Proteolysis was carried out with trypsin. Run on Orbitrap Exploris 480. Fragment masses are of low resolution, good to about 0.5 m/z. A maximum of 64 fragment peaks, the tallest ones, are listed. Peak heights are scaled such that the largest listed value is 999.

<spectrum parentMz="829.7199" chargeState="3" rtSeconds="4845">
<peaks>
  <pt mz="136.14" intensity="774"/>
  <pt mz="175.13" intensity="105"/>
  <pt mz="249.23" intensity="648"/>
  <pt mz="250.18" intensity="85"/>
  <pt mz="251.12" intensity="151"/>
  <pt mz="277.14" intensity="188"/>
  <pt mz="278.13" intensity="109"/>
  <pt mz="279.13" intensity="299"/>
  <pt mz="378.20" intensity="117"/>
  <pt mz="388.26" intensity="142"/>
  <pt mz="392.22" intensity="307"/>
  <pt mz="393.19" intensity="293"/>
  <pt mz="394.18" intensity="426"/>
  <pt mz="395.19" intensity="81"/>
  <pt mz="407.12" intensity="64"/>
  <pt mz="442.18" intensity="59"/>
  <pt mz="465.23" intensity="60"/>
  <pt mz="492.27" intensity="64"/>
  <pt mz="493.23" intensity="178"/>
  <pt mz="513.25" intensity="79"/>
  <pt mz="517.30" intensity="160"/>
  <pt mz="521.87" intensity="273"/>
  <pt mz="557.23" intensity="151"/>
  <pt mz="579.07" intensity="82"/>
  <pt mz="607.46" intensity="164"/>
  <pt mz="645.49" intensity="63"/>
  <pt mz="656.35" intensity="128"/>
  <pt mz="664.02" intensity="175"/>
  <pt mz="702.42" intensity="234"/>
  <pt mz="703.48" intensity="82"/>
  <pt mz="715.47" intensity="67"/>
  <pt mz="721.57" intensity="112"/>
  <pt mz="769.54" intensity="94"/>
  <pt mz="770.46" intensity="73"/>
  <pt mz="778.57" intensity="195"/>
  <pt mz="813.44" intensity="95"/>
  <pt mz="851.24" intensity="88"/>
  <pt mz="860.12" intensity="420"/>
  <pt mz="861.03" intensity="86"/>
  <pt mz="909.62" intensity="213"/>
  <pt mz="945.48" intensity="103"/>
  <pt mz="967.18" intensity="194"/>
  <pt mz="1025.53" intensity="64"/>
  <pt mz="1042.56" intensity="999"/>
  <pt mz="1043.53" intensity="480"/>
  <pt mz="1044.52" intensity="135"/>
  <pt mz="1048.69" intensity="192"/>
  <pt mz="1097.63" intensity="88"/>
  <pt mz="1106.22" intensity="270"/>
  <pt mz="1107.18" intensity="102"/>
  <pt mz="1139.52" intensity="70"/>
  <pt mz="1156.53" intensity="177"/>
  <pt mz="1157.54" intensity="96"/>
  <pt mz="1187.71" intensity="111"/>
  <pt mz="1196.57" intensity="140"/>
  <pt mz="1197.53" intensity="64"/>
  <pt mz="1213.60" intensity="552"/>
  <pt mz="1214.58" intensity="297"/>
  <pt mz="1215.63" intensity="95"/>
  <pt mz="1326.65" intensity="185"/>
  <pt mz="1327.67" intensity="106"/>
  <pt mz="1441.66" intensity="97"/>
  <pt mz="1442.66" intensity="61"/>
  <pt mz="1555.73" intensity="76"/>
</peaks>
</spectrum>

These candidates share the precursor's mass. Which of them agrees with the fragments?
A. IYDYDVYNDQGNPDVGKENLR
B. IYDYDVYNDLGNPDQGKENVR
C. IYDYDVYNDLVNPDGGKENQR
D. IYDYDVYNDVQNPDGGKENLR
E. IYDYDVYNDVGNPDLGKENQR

B.

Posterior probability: 99%
Labelled peaks:
* 136.14 = immonium Y
* 175.13 = y1
* 249.23 = a2
* 277.14 = b2
* 388.26 = y3
* 392.22 = b3
* 517.30 = y4
* 521.87 = y9^2
* 579.07 = y10^2
* 607.46 = y11^2
* 645.49 = y5
* 664.02 = y12^2
* 702.42 = y6
* 703.48 = y6 iso1
* 721.57 = y13^2
* 769.54 = y14-H2O^2 or b6
* 778.57 = y14^2
* 813.44 = y7-NH3
* 860.12 = y15^2
* 909.62 = y16^2
* 945.48 = y8
* 967.18 = y17^2
* 1025.53 = y9-NH3
* 1042.56 = y9
* 1043.53 = y9 iso1
* 1048.69 = y18^2
* 1106.22 = y19^2
* 1139.52 = y10-NH3
* 1156.53 = y10
* 1157.54 = y10 iso1
* 1187.71 = y20^2
* 1196.57 = y11-NH3
* 1197.53 = y11-NH3 iso1
* 1213.60 = y11
* 1214.58 = y11 iso1
* 1326.65 = y12
* 1327.67 = y12 iso1
* 1441.66 = y13
* 1442.66 = y13 iso1
* 1555.73 = y14